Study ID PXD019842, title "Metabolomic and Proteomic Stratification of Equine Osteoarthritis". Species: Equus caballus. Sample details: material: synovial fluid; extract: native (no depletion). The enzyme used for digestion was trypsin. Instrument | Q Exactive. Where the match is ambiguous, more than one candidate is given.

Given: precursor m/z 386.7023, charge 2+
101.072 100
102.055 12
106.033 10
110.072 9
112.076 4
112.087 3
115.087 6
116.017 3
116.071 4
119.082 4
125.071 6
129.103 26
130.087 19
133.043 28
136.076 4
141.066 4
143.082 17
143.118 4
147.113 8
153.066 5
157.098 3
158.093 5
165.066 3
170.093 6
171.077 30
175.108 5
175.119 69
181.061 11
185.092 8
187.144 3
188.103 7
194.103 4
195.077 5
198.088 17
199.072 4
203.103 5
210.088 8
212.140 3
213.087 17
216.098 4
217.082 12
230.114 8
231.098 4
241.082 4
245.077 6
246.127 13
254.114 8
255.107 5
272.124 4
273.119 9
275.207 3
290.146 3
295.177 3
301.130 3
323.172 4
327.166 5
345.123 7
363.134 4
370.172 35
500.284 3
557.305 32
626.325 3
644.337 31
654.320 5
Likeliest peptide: [+57.0215]-ASGIPDR
Estimated probability: 85%
Mods: carbamidomethylation on the N-terminus
Chemical formula: C31H53N11O12
Precursor error: +3.3 ppm
Backbone bonds with an ion: 5 of 6
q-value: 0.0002
Neutral mass: 771.390 Da
Order taken from the database: I4-P5
Assignments: {"101.072": "a1", "112.087": "imm. R-NH3", "158.093": "y1-NH3", "175.119": "y1", "185.092": "int PD-CO", "188.103": "a2", "198.088": "b2-H2O", "213.087": "int PD", "216.098": "b2", "255.107": "b3-H2O", "273.119": "b3", "290.146": "y2", "370.172": "y3-NH3", "500.284": "y4", "557.305": "y5", "626.325": "y6-H2O", "644.337": "y6"}